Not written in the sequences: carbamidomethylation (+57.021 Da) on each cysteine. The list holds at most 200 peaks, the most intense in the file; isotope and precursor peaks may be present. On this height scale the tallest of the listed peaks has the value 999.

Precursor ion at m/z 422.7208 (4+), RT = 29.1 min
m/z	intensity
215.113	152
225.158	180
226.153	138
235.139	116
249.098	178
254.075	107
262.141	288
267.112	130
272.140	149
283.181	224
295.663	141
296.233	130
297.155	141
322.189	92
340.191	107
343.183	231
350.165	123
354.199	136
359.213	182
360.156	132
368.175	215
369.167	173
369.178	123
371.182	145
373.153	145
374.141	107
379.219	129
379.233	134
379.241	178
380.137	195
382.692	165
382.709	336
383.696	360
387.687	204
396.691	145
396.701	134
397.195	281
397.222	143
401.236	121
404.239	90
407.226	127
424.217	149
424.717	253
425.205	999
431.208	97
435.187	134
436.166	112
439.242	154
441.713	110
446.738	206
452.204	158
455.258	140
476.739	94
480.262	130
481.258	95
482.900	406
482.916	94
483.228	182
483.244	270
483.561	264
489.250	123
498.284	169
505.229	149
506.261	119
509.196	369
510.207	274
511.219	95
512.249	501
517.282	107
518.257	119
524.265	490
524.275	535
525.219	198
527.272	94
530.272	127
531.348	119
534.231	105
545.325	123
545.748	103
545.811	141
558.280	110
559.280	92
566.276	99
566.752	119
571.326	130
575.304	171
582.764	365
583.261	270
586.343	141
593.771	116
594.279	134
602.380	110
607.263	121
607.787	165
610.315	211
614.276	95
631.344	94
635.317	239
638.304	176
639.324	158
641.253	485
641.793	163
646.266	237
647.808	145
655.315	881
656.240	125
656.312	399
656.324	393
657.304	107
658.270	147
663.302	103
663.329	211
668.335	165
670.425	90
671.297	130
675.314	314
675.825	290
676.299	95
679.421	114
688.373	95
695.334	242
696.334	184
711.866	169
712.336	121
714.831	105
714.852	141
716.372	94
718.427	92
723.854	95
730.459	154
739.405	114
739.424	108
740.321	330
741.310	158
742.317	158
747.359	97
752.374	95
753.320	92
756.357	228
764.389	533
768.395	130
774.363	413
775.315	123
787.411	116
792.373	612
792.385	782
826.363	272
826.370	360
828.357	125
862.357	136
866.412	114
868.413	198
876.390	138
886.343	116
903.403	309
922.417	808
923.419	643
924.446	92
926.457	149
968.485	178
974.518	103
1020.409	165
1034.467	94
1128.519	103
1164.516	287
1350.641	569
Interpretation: KLPGKGWEHMVYDK (high)
Formula: C78H118N20O20S; Monoisotopic mass: 1686.8552 Da; Precursor error: -0.7 ppm; Bond coverage: 8 of 13; Measured neutral mass: 1686.854 Da
Interpreted peaks: 225.158 b2-17 | 262.141 y2 | 368.175 internal-HMV | 373.153 internal-GWE | 379.233 b4-17 | 387.687 y6-18(2+) | 396.691 y6(2+) | 425.205 y3 | 452.204 y7-18(2+) | 482.900 y12(3+) | 506.261 y4-18 | 517.282 b9(2+) | 524.275 y4 | 582.764 y9(2+) | 583.261 y9(2+) 13C | 638.304 y10-17(2+) | 655.315 y5 | 656.312 y5 13C | 675.314 y11(2+) | 723.854 y12(2+) | 774.363 y6-18 | 792.373 y6 | 903.403 y7-18 | 1164.516 y9

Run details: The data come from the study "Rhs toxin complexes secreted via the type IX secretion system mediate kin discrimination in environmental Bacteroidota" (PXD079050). Sample: Chryseobacterium nematophagum. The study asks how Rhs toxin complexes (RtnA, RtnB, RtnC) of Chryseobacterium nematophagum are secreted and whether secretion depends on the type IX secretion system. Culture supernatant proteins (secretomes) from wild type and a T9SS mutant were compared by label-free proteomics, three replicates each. Recorded for this sample: material: culture supernatant (secreted proteins); genotype: wild type; time: overnight culture; extract: TCA precipitation. Protein digestion was performed with trypsin. MS/MS acquired on timsTOF HT.